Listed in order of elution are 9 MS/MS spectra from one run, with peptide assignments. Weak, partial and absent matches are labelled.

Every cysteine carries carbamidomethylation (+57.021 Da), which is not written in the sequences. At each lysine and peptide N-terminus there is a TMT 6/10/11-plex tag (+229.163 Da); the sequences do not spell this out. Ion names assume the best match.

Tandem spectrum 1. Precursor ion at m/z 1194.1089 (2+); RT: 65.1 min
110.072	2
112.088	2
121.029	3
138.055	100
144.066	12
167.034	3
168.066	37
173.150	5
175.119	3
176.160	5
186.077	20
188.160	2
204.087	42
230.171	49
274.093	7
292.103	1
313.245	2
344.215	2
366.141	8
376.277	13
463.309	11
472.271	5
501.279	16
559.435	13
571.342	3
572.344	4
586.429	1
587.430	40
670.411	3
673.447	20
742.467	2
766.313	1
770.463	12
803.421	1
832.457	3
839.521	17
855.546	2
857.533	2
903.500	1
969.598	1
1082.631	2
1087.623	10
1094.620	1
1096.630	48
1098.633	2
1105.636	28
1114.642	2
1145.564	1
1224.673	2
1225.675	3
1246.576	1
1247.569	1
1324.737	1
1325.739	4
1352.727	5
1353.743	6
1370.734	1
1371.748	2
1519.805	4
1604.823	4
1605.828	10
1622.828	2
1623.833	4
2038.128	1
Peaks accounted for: 230.171 (whole tag), 376.277 (y1), 463.309 (y2), 559.435 (a1), 587.430 (b1), 673.447 (y4), 742.467 (y5-H3PO4), 839.521 (y6-H3PO4), 855.546 (b4), 969.598 (b5), 1098.633 (b6), 1224.673 (b8-H3PO4), 1352.727 (b10-H3PO4)
Best hit: KPGNNEGS[Phospho]GAPS[Phospho]PLSK (near certain, 99%)
Calculated mass: 2386.1903 Da
Stretches of unproven order: P2-N4, G7-S12, P13-L14

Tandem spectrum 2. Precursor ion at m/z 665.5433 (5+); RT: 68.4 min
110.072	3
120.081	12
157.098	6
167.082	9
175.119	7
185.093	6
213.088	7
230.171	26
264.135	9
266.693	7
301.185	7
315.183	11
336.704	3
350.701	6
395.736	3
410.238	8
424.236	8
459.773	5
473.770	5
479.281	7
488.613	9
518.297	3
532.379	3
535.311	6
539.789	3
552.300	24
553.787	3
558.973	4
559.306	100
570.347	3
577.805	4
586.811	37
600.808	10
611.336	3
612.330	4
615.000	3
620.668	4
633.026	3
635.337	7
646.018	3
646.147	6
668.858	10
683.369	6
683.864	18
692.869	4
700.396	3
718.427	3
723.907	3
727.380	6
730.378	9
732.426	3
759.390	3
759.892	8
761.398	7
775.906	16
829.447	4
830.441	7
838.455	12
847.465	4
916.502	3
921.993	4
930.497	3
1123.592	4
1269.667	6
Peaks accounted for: 120.081 (F immonium), 157.098 (int(PS-CO)), 167.082 (int(PS-H2O)), 175.119 (y1), 185.093 (int(PS)), 213.088 (int(PD)), 230.171 (whole tag), 266.693 (y2(2+)), 315.183 (b3(2+)), 350.701 (b4(2+)), 395.736 (y4(2+)), 424.236 (b5(2+)), 473.770 (b6(2+)), 488.613 (b8(3+)), 518.297 (int(CK)), 532.379 (y2), 552.300 (y7(2+)), 553.787 (b7(2+)), 559.306 (b10(3+)), 570.347 (int(KPD)), 586.811 (y8-H3PO4(2+)), 612.330 (b3-NH3), 620.668 (b12(3+)), 635.337 (y9-H3PO4(2+)), 683.369 (b4-NH3), 683.864 (y10-H3PO4(2+)), 700.396 (b4), 723.907 (b8-NH3(2+)), 727.380 (y11-H3PO4(2+)), 730.378 (int(CKPD)), 775.906 (y12-H3PO4(2+)), 829.447 (b5-H2O), 830.441 (b5-NH3), 838.455 (b10(2+)), 847.465 (b5), 921.993 (b12-NH3(2+)), 930.497 (b12(2+)), 1269.667 (y9-H3PO4)
Best hit: RNEAFVCKPDPSPPS[Phospho]PSEEEKR (near certain, 98%)
Calculated mass: 3322.6626 Da
Stretches of unproven order: R1-E3, P9-D10, P11-S12, P13-S15, P16-E18

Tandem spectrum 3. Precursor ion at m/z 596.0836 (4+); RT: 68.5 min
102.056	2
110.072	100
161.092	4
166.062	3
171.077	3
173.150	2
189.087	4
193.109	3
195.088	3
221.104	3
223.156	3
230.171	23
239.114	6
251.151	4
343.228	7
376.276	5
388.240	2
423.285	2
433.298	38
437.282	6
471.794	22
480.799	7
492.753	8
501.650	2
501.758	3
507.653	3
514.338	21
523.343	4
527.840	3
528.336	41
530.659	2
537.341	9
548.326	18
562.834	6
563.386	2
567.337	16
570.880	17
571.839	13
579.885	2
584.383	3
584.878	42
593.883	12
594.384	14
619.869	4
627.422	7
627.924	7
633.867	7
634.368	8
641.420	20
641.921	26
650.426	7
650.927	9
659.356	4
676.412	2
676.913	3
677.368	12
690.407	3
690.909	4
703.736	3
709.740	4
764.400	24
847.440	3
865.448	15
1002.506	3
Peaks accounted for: 102.056 (E immonium), 110.072 (H immonium), 161.092 (int(TS-CO)), 171.077 (int(TS-H2O)), 189.087 (int(TS)), 221.104 (int(HT-H2O)), 223.156 (int(IH-CO)), 230.171 (whole tag), 239.114 (int(HT)), 251.151 (int(IH)), 376.276 (y1), 388.240 (b2), 433.298 (y2), 437.282 (b4(2+)), 471.794 (b5-H3PO4(2+)), 492.753 (y7-H2O(2+)), 501.758 (y7(2+)), 528.336 (b6-H3PO4(2+)), 548.326 (y3), 584.878 (b7-H3PO4(2+)), 633.867 (b7(2+)), 634.368 (b7(2+) M+1), 641.420 (b8-H3PO4(2+)), 641.921 (b8-H3PO4(2+) M+1), 659.356 (y4-H2O), 677.368 (y4), 690.407 (b8(2+)), 690.909 (b8(2+) M+1), 764.400 (y5), 847.440 (y6-H2O), 865.448 (y6), 1002.506 (y7)
Best hit: GTQKS[Phospho]IIIHTSEDGK (near certain, 99%)
Calculated mass: 2380.2972 Da
Stretches of unproven order: G1-T2, Q3-K4, S5-I7

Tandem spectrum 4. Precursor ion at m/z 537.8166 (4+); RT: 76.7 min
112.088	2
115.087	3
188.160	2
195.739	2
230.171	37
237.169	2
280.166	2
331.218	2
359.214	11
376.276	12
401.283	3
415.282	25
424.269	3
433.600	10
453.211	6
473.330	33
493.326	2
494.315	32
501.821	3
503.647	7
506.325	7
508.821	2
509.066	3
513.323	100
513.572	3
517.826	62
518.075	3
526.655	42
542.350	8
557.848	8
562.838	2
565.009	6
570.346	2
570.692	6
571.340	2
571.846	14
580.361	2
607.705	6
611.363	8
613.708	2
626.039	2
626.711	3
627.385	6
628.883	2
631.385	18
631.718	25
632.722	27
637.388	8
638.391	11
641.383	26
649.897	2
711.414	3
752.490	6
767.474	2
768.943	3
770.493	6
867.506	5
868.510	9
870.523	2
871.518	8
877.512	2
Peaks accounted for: 112.088 (R-NH3 immonium), 230.171 (whole tag), 237.169 (y2(2+)), 331.218 (a1), 359.214 (b1), 376.276 (y1), 415.282 (b3(2+)), 433.600 (b7(3+)), 473.330 (y2), 503.647 (b9(3+)), 513.323 (precursor-H3PO4(4+)), 513.572 (precursor-H3PO4(4+) M+1), 542.350 (y3-H3PO4), 562.838 (b6-H2O(2+)), 571.846 (b6(2+)), 611.363 (y9-H3PO4(2+)), 641.383 (b7-NH3(2+)), 649.897 (b7(2+)), 752.490 (y5-H3PO4)
Best hit: EIKPSERPLS[Phospho]PK (near certain, 99%)
Calculated mass: 2147.2324 Da
Stretches of unproven order: I2-K3, P4-E6, P8-L9

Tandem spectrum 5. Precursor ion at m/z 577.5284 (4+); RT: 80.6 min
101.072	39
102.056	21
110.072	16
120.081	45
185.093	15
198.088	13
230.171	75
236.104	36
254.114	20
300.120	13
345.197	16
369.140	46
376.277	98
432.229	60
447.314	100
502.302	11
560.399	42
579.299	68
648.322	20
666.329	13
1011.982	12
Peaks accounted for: 101.072 (Q immonium), 102.056 (E immonium), 120.081 (F immonium), 185.093 (int(PS)), 230.171 (whole tag), 300.120 (int(PSD)), 345.197 (b1), 376.277 (y1), 432.229 (b2), 447.314 (y2), 560.399 (y3), 579.299 (b3), 648.322 (b4-H2O), 666.329 (b4)
Best hit: DSFSQESS[Phospho]PSSPSDLAK (long shot, 35%); or DSFSQESSPSS[Phospho]PSDLAK (long shot, 25%); or DSFSQES[Phospho]SPSSPSDLAK (long shot, 10%); or DSFSQESSPSSPS[Phospho]DLAK (long shot, 10%); or anything else (long shot, 20%)
Positional isomers that this scan does not fully resolve.

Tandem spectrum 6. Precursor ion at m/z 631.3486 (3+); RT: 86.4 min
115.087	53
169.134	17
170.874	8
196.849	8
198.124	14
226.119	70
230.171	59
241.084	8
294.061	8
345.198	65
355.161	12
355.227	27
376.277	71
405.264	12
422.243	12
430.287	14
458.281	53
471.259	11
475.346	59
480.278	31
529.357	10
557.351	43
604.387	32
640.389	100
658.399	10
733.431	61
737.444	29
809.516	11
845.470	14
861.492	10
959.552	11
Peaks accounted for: 198.124 (int(PQ-CO)), 226.119 (int(PQ)), 230.171 (whole tag), 345.198 (b1), 355.161 (int(PQE)), 376.277 (y1), 422.243 (y5-H2O(2+)), 430.287 (a2), 458.281 (b2), 471.259 (y6-NH3(2+)), 475.346 (y2), 529.357 (a3), 557.351 (b3), 604.387 (y3), 640.389 (b4-H3PO4), 733.431 (y4), 737.444 (b5-H3PO4), 861.492 (y5)
Best hit: DIVT[Phospho]PVPQEEVK (near certain, 99%)
Calculated mass: 1891.0109 Da
Stretches of unproven order: T4-P7

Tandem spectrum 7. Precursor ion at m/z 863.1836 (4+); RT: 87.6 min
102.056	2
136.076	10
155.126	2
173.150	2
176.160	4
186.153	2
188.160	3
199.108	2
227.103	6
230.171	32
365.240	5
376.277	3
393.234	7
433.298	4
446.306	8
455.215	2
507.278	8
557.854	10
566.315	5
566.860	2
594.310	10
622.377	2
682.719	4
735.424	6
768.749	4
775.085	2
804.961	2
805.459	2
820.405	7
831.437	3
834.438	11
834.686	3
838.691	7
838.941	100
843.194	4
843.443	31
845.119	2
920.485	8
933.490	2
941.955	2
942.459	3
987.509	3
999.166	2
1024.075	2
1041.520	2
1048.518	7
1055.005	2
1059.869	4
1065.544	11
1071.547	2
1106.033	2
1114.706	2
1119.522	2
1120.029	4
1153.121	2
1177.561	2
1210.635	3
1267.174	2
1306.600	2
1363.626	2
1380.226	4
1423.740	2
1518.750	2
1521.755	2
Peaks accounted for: 102.056 (E immonium), 136.076 (Y immonium), 230.171 (whole tag), 365.240 (a1), 376.277 (y1), 393.234 (b1), 433.298 (y2), 446.306 (y4(2+)), 455.215 (int(PELD)), 507.278 (b2), 557.854 (y7-H3PO4(2+)), 566.315 (a3), 594.310 (b3), 622.377 (y8-H3PO4(2+)), 735.424 (y10-H3PO4(2+)), 820.405 (b5), 838.691 (precursor-H3PO4(4+)), 933.490 (b6), 941.955 (b14(2+)), 942.459 (b14(2+) M+1), 1048.518 (b7), 1055.005 (b16(2+)), 1114.706 (y7-H3PO4), 1119.522 (b17(2+)), 1120.029 (b17(2+) M+1), 1177.561 (b8), 1306.600 (b9), 1363.626 (b10)
Best hit: YNSPELDEEGYSIRPEEPGS[Phospho]TKGK (very likely, 90%); or YNSPELDEEGYSIRPEEPGST[Phospho]KGK (long shot, 5%)
Positional isomers that this scan does not fully resolve.
Calculated mass: 3448.7008 Da
Stretches of unproven order: P4-E5, Y11-R14, P15-E16, P18-S20, T21-K22

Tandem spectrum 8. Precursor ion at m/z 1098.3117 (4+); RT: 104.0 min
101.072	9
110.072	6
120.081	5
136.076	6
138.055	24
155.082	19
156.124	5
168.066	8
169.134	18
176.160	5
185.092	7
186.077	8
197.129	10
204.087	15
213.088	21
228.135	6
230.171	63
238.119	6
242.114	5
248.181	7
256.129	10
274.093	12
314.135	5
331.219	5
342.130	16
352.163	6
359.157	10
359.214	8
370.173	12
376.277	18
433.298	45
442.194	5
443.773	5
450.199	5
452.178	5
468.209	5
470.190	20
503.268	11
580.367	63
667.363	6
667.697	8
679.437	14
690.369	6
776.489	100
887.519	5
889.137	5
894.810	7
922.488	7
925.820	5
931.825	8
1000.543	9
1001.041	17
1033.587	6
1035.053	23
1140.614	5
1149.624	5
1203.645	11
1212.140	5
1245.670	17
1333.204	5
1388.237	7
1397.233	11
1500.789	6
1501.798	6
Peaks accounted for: 101.072 (Q immonium), 120.081 (F immonium), 155.082 (int(PG)), 169.134 (int(PV-CO)), 185.092 (int(SP)), 197.129 (int(PV)), 213.088 (int(PD)), 230.171 (whole tag), 238.119 (int(PGT-H2O)), 242.114 (int(GSP)), 256.129 (int(PGT)), 314.135 (int(TPD)), 331.219 (a1), 342.130 (int(PDE)), 359.214 (b1), 370.173 (int(PGSQ)), 376.277 (y1), 433.298 (y2), 468.209 (int(PGTPD)), 470.190 (int(PDEQ)), 503.268 (b3), 580.367 (y3), 667.363 (b14(3+)), 667.697 (b14(3+) M+1), 679.437 (y4), 776.489 (y5), 887.519 (y6-NH3), 1000.543 (b14(2+)), 1001.041 (b14(2+) M+1), 1033.587 (y7), 1035.053 (b15-H3PO4(2+)), 1212.140 (b19-H3PO4(2+)), 1245.670 (y9), 1500.789 (y12), 1501.798 (y12 M+1)
Best hit: EGSPLKEESLAREDS[Phospho]PLGSPGSQPGTPDEQPVFGK (likely, 75%); or EGSPLKEESLAREDSPLGS[Phospho]PGSQPGTPDEQPVFGK (long shot, 5%); or anything else (long shot, 20%)
Positional isomers that this scan does not fully resolve.

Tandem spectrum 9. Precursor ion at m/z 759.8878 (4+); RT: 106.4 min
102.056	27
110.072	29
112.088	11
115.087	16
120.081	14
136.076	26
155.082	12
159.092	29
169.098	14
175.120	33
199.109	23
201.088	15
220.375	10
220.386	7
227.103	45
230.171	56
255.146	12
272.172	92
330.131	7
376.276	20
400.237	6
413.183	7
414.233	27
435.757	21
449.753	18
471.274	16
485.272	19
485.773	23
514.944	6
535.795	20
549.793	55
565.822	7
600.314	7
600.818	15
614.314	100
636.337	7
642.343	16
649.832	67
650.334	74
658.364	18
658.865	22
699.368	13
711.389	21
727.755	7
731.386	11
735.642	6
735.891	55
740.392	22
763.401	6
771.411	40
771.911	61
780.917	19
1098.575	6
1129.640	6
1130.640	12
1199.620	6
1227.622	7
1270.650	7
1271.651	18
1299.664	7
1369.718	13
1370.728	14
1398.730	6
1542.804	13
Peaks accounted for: 102.056 (E immonium), 112.088 (R-NH3 immonium), 159.092 (W immonium), 175.120 (y1), 230.171 (whole tag), 255.146 (y2-NH3), 272.172 (y2), 330.131 (int(AEE)), 413.183 (int(PEW)), 414.233 (b6(2+)), 449.753 (b7(2+)), 485.272 (b8(2+)), 485.773 (b8(2+) M+1), 549.793 (b9(2+)), 614.314 (b10(2+)), 642.343 (b4-NH3), 649.832 (b11(2+)), 650.334 (b11(2+) M+1), 658.364 (y9-H3PO4(2+)), 658.865 (y9-H3PO4(2+) M+1), 699.368 (b12(2+)), 771.411 (y11-H3PO4(2+)), 771.911 (y11-H3PO4(2+) M+1), 1098.575 (b9), 1129.640 (y8-H3PO4), 1199.620 (a10), 1227.622 (b10)
Best hit: DRASPAAAEEAVPEWASCLKS[Phospho]PR (very likely, 95%)
Calculated mass: 3035.4942 Da
Stretches of unproven order: D1-A6, P13-S21

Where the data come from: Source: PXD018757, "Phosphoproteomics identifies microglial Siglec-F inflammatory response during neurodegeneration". Sample origin: Mus musculus. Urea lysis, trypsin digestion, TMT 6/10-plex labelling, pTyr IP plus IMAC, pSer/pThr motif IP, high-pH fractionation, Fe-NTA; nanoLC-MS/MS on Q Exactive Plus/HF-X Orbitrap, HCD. Recorded for this sample: method: TMT labelled, phosphopeptide enrichment, LC-MS/MS. The proteins were cleaved with trypsin. Fragmentation type: HCD.